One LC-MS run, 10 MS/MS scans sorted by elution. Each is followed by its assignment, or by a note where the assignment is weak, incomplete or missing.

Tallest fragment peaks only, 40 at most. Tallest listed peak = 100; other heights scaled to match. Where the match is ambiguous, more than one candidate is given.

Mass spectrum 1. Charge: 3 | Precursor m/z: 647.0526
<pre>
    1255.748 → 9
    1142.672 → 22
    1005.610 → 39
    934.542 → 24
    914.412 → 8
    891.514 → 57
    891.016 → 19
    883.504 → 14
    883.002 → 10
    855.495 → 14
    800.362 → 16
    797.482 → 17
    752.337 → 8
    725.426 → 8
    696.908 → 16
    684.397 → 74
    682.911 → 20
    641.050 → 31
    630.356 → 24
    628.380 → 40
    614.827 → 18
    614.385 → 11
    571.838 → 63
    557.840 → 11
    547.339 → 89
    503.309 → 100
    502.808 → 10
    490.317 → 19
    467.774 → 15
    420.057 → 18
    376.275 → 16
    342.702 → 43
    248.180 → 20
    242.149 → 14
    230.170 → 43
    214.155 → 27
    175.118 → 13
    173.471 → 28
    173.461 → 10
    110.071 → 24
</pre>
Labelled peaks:
  110.071 imm. H
  230.170 tag ion
  342.702 y4++
  376.275 y1
  467.774 y6++
  490.317 y2
  503.309 b4++
  547.339 y3
  571.838 b5++
  628.380 b6++
  641.050 precursor-H2O+++
  684.397 y4
  696.908 b7++
  725.426 b8++
  797.482 y5
  934.542 y6
  1005.610 b4
  1142.672 b5
  1255.748 b6
Plausible peptides:
1. (tmt)-K(tmt)FVD(cam)HLHGNK(tmt), likely, 70%

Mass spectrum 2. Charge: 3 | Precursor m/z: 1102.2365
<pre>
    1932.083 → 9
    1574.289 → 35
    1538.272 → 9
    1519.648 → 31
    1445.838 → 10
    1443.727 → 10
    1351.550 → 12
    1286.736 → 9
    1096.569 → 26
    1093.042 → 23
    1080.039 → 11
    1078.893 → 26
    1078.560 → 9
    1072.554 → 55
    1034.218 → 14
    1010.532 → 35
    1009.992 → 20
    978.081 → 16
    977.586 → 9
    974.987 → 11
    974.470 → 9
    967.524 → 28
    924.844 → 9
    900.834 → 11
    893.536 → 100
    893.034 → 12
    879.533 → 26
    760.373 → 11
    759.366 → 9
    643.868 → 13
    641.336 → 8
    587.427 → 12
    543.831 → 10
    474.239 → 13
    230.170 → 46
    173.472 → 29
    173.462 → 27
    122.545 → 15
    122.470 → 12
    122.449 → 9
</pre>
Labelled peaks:
  230.170 tag ion
  543.831 b6++
  587.427 b1
  643.868 b8++
  893.536 b11++
  974.470 y17++
  977.586 b13++
  978.081 b13++ 13C
  1009.992 y18++
  1096.569 precursor-NH3+++
  1286.736 b8
  1351.550 y13
  1519.648 y15
Plausible peptides:
1. (tmt)-K(tmt)AEVEAAEAAK(tmt)PAPAVAEEQAEEADA and a sodium ion in place of a proton (+21.982 Da), position not fixed by the fragments, possible, 40%

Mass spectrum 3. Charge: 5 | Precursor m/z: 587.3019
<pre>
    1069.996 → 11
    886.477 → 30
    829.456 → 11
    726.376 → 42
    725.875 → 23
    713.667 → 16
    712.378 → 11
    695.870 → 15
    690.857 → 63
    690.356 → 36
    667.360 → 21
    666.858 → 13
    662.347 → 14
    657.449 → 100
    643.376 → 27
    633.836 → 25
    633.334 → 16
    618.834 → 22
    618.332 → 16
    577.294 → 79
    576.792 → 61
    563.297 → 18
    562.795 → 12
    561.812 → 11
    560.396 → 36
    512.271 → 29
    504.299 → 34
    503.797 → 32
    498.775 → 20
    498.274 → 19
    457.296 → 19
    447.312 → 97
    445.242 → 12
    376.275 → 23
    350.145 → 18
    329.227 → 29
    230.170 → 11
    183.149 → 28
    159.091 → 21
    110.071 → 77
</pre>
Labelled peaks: nothing assigned
Plausible peptides: not identified

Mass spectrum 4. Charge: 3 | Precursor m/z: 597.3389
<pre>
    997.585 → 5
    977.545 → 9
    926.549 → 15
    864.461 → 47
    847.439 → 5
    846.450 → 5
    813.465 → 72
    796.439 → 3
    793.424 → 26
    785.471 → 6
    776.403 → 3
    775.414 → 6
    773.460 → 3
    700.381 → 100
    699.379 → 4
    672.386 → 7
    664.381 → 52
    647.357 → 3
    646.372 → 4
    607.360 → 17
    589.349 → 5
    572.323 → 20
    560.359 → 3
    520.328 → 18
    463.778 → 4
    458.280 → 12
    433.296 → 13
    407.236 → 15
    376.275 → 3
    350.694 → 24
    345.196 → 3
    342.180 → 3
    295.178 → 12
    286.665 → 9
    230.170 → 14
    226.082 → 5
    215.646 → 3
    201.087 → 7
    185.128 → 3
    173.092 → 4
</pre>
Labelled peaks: nothing assigned
Plausible peptides: no reliable match

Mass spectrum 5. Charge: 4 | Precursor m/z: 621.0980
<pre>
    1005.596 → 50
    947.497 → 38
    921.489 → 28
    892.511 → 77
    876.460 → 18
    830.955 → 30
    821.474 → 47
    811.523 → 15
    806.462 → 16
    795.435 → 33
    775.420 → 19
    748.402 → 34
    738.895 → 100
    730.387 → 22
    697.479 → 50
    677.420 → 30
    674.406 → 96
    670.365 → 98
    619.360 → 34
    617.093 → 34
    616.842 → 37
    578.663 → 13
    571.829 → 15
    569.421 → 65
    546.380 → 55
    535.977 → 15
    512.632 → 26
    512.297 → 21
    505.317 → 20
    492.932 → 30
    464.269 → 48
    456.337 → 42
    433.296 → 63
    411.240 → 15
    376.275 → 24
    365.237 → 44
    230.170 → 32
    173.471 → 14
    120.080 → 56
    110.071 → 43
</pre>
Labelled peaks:
  110.071 imm. H
  120.080 imm. F
  230.170 tag ion
  365.237 a1
  464.269 b2
  571.829 b8++
  674.406 b4
  730.387 internal ENEK(tmt)
  821.474 b5
  892.511 b6
  1005.596 b7
Plausible peptides:
1. (tmt)-YAPLFALHYAQENEK(tmt)AR picked at isotope +2, possible, 60%

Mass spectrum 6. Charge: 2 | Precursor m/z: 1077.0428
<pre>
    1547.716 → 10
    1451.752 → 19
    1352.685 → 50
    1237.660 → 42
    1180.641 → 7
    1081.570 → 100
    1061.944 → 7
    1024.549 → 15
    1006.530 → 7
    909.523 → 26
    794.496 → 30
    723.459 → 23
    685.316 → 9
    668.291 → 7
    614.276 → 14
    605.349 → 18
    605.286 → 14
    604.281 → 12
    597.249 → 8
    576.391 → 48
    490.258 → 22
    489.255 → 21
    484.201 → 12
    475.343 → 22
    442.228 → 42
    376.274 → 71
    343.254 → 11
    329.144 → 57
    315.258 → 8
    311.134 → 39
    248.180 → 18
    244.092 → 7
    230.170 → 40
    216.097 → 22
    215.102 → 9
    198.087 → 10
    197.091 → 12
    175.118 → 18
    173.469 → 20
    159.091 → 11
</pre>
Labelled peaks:
  159.091 imm. W
  175.118 y1
  230.170 tag ion
  315.258 a1
  343.254 b1
  605.349 b3
Plausible peptides:
1. (tmt)-IFDGSGGAAVGC(cam)LGWGNQR picked at isotope +2, possible, 50%

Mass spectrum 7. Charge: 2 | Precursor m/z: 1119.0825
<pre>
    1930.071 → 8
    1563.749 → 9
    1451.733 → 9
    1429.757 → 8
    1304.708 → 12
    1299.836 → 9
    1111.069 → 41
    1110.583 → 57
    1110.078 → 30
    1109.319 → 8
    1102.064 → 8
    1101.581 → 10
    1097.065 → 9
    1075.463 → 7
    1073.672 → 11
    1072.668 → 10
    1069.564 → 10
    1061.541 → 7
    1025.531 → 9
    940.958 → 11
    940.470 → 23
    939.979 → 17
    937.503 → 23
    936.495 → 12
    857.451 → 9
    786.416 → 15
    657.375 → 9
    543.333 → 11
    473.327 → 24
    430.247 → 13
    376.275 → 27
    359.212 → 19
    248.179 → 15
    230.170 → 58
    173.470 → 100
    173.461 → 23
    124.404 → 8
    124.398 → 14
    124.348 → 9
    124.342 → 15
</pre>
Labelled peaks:
  230.170 tag ion
  359.212 b1
  376.275 y1
  430.247 b2
  473.327 y2
  543.333 b3
  657.375 b4
  786.416 b5
  857.451 b6
  939.979 y15++
  1110.078 precursor-H2O++
  1110.583 precursor-H2O++ 13C
  1563.749 b12
Plausible peptides:
1. (tmt)-EALNEALAEELESNPK(tmt) with a sodium ion in place of a proton (+21.982 Da) (unlocalised), probable, 90%
From protein: Pyruvate dehydrogenase E1 component subunit beta, mitochondrial (CTHT_0006350, G0RYE0)
Protein positions: 60-75

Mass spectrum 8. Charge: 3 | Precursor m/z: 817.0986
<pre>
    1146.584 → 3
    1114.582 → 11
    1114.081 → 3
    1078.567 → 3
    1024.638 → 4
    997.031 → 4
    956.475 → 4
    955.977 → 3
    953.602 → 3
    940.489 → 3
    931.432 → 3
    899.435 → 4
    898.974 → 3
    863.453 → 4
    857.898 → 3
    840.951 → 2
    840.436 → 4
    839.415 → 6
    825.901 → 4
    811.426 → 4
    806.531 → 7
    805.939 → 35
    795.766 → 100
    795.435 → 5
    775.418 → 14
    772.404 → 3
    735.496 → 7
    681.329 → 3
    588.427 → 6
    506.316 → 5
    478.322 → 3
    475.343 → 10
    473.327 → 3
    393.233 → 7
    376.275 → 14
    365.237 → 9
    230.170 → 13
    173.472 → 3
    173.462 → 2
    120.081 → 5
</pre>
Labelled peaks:
  120.081 imm. F
  230.170 tag ion
  365.237 a1
  376.275 y1
  393.233 b1
  475.343 y2
  478.322 a2
  506.316 b2
  588.427 y3
  735.496 y4
  775.418 b5-CH4SO
  795.766 precursor-CH4SO+++
  805.939 y12++
  806.531 y5
  811.426 precursor-NH3+++
  839.415 b5
  857.898 b13++
  863.453 y13++
  898.974 y14++
  931.432 b14++
  953.602 y6
  1024.638 y7
Plausible peptides:
1. (tmt)-YLM(ox)AN(deam)GRDEEAFAFLVK(tmt), confident, 99%
From protein: Lactose permease-like protein (CTHT_0055680, G0SC27)
Protein positions: 253-269
Order taken from the database: G6-E10

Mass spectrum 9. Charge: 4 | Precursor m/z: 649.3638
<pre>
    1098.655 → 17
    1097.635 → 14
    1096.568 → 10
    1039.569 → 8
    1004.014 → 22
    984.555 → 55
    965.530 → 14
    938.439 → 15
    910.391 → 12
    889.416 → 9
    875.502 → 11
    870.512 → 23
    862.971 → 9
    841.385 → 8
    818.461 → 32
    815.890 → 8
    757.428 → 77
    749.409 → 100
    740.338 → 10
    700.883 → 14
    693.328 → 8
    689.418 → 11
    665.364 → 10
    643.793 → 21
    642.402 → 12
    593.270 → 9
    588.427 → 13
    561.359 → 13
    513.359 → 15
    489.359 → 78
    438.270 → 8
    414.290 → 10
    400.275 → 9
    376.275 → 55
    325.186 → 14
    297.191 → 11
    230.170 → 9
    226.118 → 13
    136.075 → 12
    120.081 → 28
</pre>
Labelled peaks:
  136.075 imm. Y
  226.118 internal PAG
  230.170 tag ion
  325.186 internal NLP
  376.275 y1
  400.275 b2
  438.270 internal LNLP
  489.359 y2
  513.359 b3
  588.427 y3
  642.402 b4
  665.364 y10++
  700.883 y11++
  749.409 y12++
  757.428 b5
  862.971 y14++
  870.512 b6
  984.555 b7
  1097.635 b8
Plausible peptides:
1. (tmt)-GILEDLNLPAGVIYGDDVLK(tmt) with a sodium ion in place of a proton (+21.982 Da) (unlocalised), probable, 90%
From protein: Fructose-bisphosphate aldolase (CTHT_0050360, G0SD09)
Protein positions: 2-21

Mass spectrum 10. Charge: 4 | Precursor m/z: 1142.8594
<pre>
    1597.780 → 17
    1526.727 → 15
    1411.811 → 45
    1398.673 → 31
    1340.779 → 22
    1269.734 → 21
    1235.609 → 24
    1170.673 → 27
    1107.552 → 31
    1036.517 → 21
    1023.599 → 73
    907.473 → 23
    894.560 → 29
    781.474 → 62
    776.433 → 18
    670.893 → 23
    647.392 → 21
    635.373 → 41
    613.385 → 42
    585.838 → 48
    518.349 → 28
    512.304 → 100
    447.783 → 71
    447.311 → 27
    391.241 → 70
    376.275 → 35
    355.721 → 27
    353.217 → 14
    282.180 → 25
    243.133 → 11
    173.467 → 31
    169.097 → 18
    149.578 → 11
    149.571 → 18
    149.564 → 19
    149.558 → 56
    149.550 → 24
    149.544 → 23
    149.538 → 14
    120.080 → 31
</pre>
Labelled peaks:
  120.080 imm. F
  169.097 internal PA
  243.133 internal LE
  282.180 internal PAL
  353.217 internal APAL
  376.275 y1
  447.311 y2
  518.349 y3
  613.385 b4
  647.392 y4
  776.433 y5
  781.474 b6
  894.560 b7
  907.473 y6
  1023.599 b8
  1036.517 y7
  1107.552 y8
  1170.673 b9
  1235.609 y9
  1269.734 b10
  1340.779 b11
  1398.673 y10
  1411.811 b12
  1526.727 y11
  1597.780 y12
Plausible peptides:
1. (tmt)-LVGNPALEFVAAPALAPAEVQVDQNLLAQYQAEMEEAAK(tmt) picked at isotope +1, probable, 95%
From protein: GTP-binding nuclear protein (CTHT_0053970, G0SBL1)
Protein positions: 168-206
Order taken from the database: L1-N4, P5-A6, P13-L27

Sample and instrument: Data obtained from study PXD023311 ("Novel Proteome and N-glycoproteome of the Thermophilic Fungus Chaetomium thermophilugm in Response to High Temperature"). Sampled organism(s): Thermochaetoides thermophila. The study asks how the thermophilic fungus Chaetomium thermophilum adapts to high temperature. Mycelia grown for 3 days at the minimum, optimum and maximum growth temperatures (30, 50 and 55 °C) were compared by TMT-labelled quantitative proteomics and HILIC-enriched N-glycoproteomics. Sample conditions: strain: CGMCC 3.17990; material: mycelium; medium: CCM medium; time: 3 days growth; temperature: 30, 50 and 55 °C mixed in one TMT set; fraction: 2. Protein cleavage by trypsin. Instrument: Q Exactive Plus; fragmentation: HCD.